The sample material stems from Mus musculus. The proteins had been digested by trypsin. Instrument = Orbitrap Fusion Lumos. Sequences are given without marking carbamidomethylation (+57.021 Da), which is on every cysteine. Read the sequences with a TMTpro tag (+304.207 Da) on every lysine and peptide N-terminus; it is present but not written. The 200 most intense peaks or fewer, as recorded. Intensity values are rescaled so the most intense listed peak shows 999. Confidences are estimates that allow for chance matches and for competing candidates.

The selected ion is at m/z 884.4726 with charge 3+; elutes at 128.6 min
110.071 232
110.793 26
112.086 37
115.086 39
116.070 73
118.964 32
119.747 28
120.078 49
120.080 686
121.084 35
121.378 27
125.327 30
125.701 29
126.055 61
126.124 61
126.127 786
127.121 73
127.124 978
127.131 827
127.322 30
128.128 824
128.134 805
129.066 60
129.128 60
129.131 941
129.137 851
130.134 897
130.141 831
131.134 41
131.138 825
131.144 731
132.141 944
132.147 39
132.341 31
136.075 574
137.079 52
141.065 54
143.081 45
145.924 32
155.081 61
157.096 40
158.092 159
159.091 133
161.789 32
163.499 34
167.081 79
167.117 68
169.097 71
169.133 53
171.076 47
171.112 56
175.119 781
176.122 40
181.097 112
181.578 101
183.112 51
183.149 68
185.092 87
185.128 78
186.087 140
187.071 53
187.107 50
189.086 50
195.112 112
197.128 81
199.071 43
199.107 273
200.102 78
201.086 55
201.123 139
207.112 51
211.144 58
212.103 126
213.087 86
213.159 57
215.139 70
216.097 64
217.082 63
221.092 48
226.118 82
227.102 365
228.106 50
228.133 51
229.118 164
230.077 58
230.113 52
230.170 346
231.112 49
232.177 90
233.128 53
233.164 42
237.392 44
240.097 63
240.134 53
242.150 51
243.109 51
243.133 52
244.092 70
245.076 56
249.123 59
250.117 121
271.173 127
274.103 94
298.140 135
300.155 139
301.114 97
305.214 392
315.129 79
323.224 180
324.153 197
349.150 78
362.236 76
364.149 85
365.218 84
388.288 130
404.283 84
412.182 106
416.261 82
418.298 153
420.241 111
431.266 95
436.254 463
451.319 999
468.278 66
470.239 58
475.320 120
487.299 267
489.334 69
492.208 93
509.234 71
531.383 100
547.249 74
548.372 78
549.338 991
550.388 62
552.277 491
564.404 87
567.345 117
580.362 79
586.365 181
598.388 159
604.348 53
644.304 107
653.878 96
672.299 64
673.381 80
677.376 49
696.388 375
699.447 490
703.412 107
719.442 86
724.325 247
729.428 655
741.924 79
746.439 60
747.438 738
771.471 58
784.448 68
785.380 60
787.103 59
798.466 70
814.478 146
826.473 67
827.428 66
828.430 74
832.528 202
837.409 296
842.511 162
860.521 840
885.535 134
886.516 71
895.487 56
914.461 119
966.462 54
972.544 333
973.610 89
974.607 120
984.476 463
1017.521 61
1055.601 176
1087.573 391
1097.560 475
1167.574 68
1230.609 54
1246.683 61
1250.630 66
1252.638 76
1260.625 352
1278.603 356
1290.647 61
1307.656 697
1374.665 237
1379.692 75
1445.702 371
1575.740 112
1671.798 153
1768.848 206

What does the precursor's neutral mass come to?
Neutral mass: 2650.396 Da; formula: (m/z − 1.00728) × 3.

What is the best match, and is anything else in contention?
1) MLPTIIADNAGYDSADLVAQLR [very high]

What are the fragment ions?
  175.119 y(1)
  416.261 y(3)
  487.299 y(4)
  586.365 y(5)
  699.447 y(6)
  814.478 y(7)
  972.544 y(9)
  1087.573 y(10)
  1250.630 y(11)
  1307.656 y(12)
  436.254 b(1)
  549.338 b(2)
  747.438 b(4)
  860.521 b(5)
  973.610 b(6)
  158.092 y(1)-NH3
  271.173 y(2)-NH3
  729.428 b(4)-H2O
  842.511 b(5)-H2O
  719.442 a(4)
  832.528 a(5)
  243.109 internal NAG
  274.103 internal DSA
  300.155 internal IAD
  301.114 internal ADN
  112.086 R-NH3 immonium
  136.075 Y immonium
  305.214 tag ion
  126.124 reporter ion
  126.127 reporter ion
  127.121 reporter ion
  127.124 reporter ion
  127.131 reporter ion
  128.128 reporter ion
  128.134 reporter ion
  129.128 reporter ion
  129.131 reporter ion
  129.137 reporter ion
  130.134 reporter ion
  130.141 reporter ion
  131.134 reporter ion
  131.138 reporter ion
  131.144 reporter ion
  132.141 reporter ion
  132.147 reporter ion
  137.079 Y immonium iso1
  176.122 y(1) iso1

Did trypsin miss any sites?
Count: 0.